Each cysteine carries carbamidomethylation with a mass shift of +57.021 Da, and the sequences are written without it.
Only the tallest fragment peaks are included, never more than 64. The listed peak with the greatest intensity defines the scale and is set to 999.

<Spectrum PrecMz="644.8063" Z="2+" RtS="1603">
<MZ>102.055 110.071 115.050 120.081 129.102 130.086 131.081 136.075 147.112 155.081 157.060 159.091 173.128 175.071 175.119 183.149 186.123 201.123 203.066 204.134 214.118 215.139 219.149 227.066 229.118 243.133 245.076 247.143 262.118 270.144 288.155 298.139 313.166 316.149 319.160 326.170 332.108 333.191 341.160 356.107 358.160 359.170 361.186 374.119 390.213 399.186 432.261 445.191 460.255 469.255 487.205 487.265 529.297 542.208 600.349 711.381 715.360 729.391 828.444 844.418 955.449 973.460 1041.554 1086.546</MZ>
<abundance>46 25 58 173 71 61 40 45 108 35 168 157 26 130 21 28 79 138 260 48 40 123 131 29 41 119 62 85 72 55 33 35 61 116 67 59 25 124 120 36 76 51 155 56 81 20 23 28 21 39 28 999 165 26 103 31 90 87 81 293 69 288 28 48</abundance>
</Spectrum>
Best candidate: SDIEDELPGWK (confident)
Elemental formula: C57H85N13O21 | Theoretical neutral mass: 1287.5983 Da | Error: -0.2 ppm | Cleavages seen: 9 of 10 | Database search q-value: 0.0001 | Taxon: Tepidanaerobacter acetatoxydans | Precursor neutral mass: 1287.598 Da | Residues whose order the peaks leave open: S1-D2
Assignments:
ion	m/z
y1	147.112
y2	333.191
y3	390.213
y4	487.265
y5	600.349
y6	729.391
y7	844.418
y8	973.460
y9	1086.546
b2	203.066
b3	316.149
b4	445.191
y1-H2O	129.102
y1-NH3	130.086
y4-H2O	469.255
y6-H2O	711.381
y8-H2O	955.449
b3-H2O	298.139
b5-H2O	542.208
a2	175.071
a3	288.155
internal PG	155.081
internal DI-CO	201.123
internal IE-CO	215.139
internal ED-H2O	227.066
internal DI	229.118
internal IE	243.133
internal ED	245.076
internal PGW	341.160
internal EDE-H2O	356.107
internal DIE	358.160
internal EDE	374.119
internal IEDE	487.205
immonium E	102.055
immonium W	159.091

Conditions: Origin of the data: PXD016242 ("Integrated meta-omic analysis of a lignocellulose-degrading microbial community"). Recorded for this sample: organism: SEM1b microbial consortium (Ruminiclostridium thermocellum, Coprothermobacter proteolyticus, Methanothermobacter thermautotrophicus and others); material: cells from culture; medium: spruce cellulose medium; time: 18 h. Protease: trypsin. For these measurements the instrument was Q Exactive and fragmentation was done by HCD.